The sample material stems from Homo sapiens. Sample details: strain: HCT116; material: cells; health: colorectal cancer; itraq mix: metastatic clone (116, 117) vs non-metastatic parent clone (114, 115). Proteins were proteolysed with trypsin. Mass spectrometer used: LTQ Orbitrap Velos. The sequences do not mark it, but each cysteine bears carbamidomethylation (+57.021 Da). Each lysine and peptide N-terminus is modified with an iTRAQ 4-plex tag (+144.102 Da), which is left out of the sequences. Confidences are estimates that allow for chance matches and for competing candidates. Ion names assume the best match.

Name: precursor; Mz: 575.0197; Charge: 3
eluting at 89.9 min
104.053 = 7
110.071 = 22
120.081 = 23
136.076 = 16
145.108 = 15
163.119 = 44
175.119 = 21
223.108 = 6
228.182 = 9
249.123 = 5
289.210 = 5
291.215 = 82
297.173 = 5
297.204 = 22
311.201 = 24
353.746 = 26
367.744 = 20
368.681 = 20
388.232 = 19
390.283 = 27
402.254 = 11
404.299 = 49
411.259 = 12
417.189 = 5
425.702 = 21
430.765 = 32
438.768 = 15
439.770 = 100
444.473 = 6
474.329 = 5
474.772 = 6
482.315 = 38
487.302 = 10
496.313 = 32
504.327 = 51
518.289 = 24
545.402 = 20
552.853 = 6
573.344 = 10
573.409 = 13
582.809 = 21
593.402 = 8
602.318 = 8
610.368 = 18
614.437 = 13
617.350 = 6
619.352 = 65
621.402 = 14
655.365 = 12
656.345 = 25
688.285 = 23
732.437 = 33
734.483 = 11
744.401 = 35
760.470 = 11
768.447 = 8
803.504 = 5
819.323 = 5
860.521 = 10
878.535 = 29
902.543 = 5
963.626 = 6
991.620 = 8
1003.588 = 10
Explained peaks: 439.770 [b6++], 291.215 [y1], 619.352 [y4], 504.327 [y3], 732.437 [y5], 430.765 [b6-H2O++], 496.313 [b7++], 878.535 [b6], 390.283 [y2], 311.201 [b3++], 120.081 [Imm-F], 367.744 [b4++], 610.368 [b9++], 145.108 [intact tag], 621.402 [b3], 411.259 [b5++], 402.254 [b5-H2O++], 734.483 [b4], 860.521 [b6-H2O], 487.302 [y3-NH3], 991.620 [b7], 593.402 [a3], 552.853 [b8++], 963.626 [a7], 474.329 [b2], 902.543 [y7], 803.504 [b5-H2O]
Rank 1: KGFLSGLLDNVK (confidence 0.99)
Modifications: only the fixed ones
Elemental formula: C71[13C]9H135N18[15N]3O20
Precursor mass error: -1.9 ppm
Backbone bonds with an ion: 10 of 11
From protein: Mitochondrial import inner membrane translocase subunit TIM44 (TIMM44, O43615)
Precursor neutral mass: 1722.037 Da
Stretches of unproven order: K1-G2